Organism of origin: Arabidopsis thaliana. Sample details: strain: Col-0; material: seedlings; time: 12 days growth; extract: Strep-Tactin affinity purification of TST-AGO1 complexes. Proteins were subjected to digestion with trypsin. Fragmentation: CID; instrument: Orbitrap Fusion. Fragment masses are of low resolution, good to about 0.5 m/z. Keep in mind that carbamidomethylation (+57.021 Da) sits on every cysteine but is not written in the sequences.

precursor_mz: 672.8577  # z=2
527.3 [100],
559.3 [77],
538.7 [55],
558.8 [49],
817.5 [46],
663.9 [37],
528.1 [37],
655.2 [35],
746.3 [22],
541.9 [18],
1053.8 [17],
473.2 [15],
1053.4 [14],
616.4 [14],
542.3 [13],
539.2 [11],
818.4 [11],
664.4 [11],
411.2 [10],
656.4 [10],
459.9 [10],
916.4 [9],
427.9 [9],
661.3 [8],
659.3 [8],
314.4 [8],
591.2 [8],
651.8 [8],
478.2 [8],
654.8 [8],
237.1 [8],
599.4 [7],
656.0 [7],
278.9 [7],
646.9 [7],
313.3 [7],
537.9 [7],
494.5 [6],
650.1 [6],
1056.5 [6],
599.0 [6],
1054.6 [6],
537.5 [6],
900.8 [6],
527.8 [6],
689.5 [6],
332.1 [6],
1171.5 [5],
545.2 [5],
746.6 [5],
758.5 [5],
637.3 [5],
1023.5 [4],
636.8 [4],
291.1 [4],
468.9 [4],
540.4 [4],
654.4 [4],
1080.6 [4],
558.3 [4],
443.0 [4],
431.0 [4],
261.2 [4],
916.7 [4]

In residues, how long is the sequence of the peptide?
Residue count: 12.

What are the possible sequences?
#1 YKHVAGTVAENR, almost certain, 99%

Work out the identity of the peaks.
527.3: y10++, 817.5: y8, 663.9: parent-H2O++, 746.3: y7, 1053.4: y10, 818.4: y8 M+1, 411.2: b3-H2O, 916.4: y9, 591.2: y11++, 599.4: b5, 1056.5: b10, 689.5: y6

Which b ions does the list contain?
b5 and b10.

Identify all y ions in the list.
y6, y7, y8, y9, y10 and y11.

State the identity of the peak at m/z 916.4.
m/z: 916.4 | Ion: y9 | Description: the last 9 residues (VAGTVAENR), charge 1+

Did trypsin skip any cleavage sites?
The chain stayed uncut after K2, which makes 1.